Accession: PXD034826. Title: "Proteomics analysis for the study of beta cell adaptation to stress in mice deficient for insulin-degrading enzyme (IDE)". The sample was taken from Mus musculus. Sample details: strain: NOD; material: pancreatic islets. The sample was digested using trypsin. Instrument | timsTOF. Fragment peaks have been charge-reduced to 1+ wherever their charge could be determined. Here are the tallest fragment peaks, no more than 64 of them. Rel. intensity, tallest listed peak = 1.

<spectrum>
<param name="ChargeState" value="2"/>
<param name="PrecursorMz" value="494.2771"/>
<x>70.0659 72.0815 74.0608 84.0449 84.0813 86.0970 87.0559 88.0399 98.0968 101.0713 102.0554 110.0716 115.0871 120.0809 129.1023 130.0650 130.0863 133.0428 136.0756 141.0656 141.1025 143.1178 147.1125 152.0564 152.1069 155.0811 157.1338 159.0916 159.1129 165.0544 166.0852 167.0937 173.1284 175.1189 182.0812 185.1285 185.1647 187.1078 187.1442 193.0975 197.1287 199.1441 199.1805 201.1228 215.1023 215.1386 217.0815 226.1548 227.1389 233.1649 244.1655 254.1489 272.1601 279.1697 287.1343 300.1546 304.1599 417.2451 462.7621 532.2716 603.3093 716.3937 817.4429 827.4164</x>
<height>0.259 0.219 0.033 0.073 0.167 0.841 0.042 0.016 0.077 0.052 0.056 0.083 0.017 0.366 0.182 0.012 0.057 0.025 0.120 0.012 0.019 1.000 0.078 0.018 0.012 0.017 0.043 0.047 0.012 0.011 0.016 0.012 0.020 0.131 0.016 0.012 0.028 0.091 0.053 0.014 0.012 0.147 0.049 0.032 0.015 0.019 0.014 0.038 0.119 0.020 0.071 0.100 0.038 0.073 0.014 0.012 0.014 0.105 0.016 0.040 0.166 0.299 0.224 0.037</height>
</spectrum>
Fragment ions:
| m/z | ion |
|---|---|
| 74.06 | imm(T) |
| 84.04 | imm(E-H2O) |
| 86.10 | imm(L/I) |
| 88.04 | imm(D) |
| 102.06 | imm(E) |
| 143.12 | a(1) |
| 157.13 | int LA-CO |
| 175.12 | y(1) |
| 185.13 | int LA |
| 187.14 | int TL-CO |
| 197.13 | int TL-H2O |
| 215.14 | int TL |
| 244.17 | a(2) |
| 254.15 | b(2)-H2O |
| 272.16 | b(2) |
| 287.13 | y(2)-NH3 |
| 300.15 | int LAD |
| 304.16 | y(2) |
| 417.25 | y(3) |
| 532.27 | y(4) |
| 603.31 | y(5) |
| 716.39 | y(6) |
| 817.44 | y(7) |
First choice: [Carbamidomethyl]-LTLADIER 90%
Formula: C42H74N12O15; Monoisotopic mass: 986.5397 Da; Error: -0.0 ppm; Backbone bonds with an ion: 7 of 7; Taxon: Mus musculus; Observed mass: 986.540 Da